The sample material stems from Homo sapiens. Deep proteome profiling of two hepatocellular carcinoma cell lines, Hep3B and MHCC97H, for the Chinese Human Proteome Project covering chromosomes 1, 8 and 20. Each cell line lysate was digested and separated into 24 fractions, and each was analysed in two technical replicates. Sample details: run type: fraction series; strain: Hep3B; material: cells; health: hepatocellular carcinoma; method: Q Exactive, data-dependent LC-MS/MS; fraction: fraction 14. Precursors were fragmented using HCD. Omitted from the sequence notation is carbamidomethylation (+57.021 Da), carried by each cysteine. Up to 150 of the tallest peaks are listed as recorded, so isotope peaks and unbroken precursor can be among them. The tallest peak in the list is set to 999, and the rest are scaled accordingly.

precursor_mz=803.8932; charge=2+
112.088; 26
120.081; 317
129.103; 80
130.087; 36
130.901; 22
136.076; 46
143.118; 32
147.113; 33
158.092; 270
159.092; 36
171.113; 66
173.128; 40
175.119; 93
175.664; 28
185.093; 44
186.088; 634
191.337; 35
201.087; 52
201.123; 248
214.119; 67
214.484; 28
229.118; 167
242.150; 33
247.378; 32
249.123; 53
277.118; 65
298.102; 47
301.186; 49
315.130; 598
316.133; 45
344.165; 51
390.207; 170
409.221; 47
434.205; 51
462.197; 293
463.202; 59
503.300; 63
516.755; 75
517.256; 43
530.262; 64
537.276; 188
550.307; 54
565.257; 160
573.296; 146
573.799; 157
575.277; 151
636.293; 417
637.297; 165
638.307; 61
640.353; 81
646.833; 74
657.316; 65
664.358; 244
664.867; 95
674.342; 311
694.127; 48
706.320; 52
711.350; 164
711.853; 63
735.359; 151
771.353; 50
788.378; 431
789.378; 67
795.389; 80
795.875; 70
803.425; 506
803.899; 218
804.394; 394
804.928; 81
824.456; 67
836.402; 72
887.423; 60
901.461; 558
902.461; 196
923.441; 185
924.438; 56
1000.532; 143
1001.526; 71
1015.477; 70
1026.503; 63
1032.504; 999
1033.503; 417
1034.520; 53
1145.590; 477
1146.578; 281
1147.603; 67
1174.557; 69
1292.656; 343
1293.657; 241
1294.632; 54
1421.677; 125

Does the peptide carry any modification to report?
Negative.

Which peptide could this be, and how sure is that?
#1 NAEFIMLNHFSQR (99%)

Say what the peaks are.
y(1)+ 175.119
y(3)+ 390.207
y(4)+ 537.276
y(5)+ 674.342
y(6)+ 788.378
y(7)+ 901.461
y(8)+ 1032.504
y(8)++ 516.755
y(9)+ 1145.590
y(9)++ 573.296
y(10)+ 1292.656
y(10)++ 646.833
y(11)+ 1421.677
y(11)++ 711.350
b(2)+ 186.088
b(3)+ 315.130
b(4)+ 462.197
b(5)+ 575.277
b(6)+ 706.320
y(5)-NH3+ 657.316
y(6)-NH3+ 771.353
y(8)-NH3+ 1015.477
b(3)-NH3+ 298.102
a(2)+ 158.092
a(4)+ 434.205
prec-NH3++ 795.389
internal-AE 201.087
internal-EF-CO 249.123
internal-EF 277.118
immonium R-NH3 112.088
immonium F 120.081
b(3)+ iso1 316.133
b(4)+ iso1 463.202
y(8)++ iso1 517.256
y(9)++ iso1 573.799
y(11)++ iso1 711.853
y(6)+ iso1 789.378
y(7)+ iso1 902.461
y(8)+ iso1 1033.503
y(10)+ iso1 1293.657

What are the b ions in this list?
b2, b3, b4, b5 and b6.